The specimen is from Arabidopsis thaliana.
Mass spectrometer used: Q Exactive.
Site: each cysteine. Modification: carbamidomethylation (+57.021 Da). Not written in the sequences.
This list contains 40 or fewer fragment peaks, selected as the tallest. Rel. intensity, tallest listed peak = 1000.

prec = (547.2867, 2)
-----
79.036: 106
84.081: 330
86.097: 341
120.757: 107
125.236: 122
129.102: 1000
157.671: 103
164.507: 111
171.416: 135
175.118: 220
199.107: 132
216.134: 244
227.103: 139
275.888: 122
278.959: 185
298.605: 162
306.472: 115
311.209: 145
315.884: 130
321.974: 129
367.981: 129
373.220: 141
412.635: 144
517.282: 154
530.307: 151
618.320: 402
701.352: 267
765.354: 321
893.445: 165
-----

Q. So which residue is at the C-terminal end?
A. That is arginine (R).

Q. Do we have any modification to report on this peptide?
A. Yes - oxidation on M4.

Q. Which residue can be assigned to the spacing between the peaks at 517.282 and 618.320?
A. Measured gap 101.038 versus residue mass 101.048: a match to threonine (T).

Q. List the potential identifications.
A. LSKM(ox)TEVNR (prob. 99%)

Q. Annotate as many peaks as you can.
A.
- y5, 618.320
- immonium L/I, 86.097
- immonium K-NH3, 84.081
- y6, 765.354
- y6-CH4SO, 701.352
- y1, 175.118
- y7, 893.445
- y4, 517.282
- b3-H2O, 311.209

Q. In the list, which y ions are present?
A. y1, y4, y5, y6 and y7.